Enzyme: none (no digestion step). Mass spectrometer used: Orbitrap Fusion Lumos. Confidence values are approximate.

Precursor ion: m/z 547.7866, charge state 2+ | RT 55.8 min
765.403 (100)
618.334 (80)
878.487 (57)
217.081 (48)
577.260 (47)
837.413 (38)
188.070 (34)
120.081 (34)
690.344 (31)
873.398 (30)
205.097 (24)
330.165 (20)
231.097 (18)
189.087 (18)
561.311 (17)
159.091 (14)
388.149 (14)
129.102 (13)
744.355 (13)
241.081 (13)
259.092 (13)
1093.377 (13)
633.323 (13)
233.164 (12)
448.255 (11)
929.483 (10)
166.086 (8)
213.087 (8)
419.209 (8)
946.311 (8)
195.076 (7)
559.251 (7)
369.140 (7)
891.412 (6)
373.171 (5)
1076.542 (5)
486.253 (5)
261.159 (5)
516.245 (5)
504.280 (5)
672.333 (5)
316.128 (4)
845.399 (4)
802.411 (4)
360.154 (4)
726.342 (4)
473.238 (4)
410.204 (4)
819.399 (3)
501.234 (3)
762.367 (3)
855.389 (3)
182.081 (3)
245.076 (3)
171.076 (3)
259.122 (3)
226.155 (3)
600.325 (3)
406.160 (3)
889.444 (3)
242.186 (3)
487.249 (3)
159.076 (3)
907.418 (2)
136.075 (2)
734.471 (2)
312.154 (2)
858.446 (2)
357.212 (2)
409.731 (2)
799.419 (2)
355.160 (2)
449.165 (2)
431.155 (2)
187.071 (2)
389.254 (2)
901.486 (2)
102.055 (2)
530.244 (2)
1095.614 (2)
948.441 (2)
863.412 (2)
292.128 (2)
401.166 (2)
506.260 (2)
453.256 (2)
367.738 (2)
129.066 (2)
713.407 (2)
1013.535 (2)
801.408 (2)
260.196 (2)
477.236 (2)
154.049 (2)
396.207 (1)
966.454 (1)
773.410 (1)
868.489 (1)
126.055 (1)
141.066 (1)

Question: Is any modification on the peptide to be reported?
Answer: Modifications to report: none.

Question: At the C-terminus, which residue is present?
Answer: Phenylalanine, written F.

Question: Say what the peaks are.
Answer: 765.403 (y7), 618.334 (y6), 878.487 (y8), 217.081 (b2), 120.081 (imm(F)), 330.165 (b3), 189.087 (a2), 561.311 (y5), 233.164 (int(LF-CO)), 929.483 (b9), 166.086 (y1), 261.159 (int(LF)), 516.245 (b5-H2O), 312.154 (b3-H2O), 858.446 (b8), 901.486 (a9), 102.055 (imm(E)), 477.236 (b4)

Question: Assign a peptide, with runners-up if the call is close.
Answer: SELFGPRAAF
Match probability: 99%
Further peaks fit a co-eluting peptide: EEFLKDEW (2+, m/z 548.25): 205.097 (y1), 259.092 (b2), 406.160 (b3), 449.165 (y3), 577.260 (y4), 690.344 (y5), 762.367 (b6), 837.413 (y6), 891.412 (b7), 966.454 (y7)